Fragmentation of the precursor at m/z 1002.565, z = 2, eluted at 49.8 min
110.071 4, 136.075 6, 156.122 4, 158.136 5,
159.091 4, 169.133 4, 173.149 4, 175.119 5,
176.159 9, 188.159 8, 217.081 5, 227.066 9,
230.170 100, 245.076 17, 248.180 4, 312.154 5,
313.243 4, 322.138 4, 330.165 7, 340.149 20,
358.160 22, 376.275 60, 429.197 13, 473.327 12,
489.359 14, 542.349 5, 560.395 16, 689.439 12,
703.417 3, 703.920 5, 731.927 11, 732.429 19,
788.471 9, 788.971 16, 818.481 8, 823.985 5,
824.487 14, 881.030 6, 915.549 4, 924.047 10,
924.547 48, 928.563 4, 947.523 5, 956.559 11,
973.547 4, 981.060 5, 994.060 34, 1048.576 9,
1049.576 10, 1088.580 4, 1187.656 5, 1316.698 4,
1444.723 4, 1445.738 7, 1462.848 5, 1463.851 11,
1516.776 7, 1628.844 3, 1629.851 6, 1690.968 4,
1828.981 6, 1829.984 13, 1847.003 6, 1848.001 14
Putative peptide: [TMT6plex]-DSLALGK[Acetyl]TEEEALK[TMT6plex] (medium, 80%)
Annotated peaks: 376.275 y1, 489.359 y2, 560.395 y3, 689.439 y4, 818.481 y5, 947.523 y6, 1048.576 y7, 956.559 b7, 1444.723 b11, 1628.844 b13, 928.563 a7, 994.060 precursor-NH3^2, 230.170 cleaved tag, 1049.576 y7 M+1, 1629.851 b13 M+1

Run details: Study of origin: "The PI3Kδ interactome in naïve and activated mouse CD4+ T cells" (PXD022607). The sample was obtained from Mus musculus. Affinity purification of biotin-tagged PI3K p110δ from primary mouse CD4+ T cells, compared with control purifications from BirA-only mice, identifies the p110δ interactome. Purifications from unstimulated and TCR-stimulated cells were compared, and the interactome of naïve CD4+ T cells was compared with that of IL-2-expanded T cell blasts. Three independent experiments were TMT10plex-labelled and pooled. Digestion was done with trypsin. Acquisition details: instrument Q Exactive Plus, fragmentation HCD.